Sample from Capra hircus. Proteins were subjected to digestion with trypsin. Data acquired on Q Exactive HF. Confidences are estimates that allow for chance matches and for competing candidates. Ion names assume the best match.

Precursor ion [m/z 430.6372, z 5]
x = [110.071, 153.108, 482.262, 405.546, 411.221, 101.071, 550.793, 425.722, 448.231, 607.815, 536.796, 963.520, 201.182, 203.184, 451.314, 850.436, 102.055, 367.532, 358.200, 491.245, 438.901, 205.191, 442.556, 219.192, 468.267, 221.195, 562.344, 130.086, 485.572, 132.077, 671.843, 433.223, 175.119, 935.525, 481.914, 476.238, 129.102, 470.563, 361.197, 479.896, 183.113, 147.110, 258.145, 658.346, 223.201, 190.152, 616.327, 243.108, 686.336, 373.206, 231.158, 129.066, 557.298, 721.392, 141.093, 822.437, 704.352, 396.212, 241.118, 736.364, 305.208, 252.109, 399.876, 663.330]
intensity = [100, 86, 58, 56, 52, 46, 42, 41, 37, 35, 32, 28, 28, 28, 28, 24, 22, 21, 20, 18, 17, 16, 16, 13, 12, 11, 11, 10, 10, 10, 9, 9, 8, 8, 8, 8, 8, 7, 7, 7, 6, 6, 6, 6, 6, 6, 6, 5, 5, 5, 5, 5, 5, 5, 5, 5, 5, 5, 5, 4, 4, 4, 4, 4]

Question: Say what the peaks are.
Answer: 451.314 y1 +K[iTRAQ8plex]; 231.158 b1++ +[iTRAQ8plex]-R; 721.392 b3 +ME; 361.197 b3++; 850.436 b4 +E; 425.722 b4++; 963.520 b5 +L; 482.262 b5++; 550.793 b6++ +H; 367.532 b6+++; 607.815 b7++ +N; 405.546 b7+++; 671.843 b8++ +Q; 448.231 b8+++; 736.364 b9++ +E; 491.245 b9+++; 562.344 y2-NH3; 663.330 b8-NH3++; 822.437 a4; 935.525 a5; 243.108 internal NQ; 252.109 internal HN; 101.071 immonium Q; 102.055 immonium E; 110.071 immonium H

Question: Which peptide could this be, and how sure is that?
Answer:
- [iTRAQ8plex]-RMEELHNQEVQK[iTRAQ8plex], 0.99

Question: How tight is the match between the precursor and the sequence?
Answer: The mass error is -3.5 ppm, as the calculated m/z is 430.6387.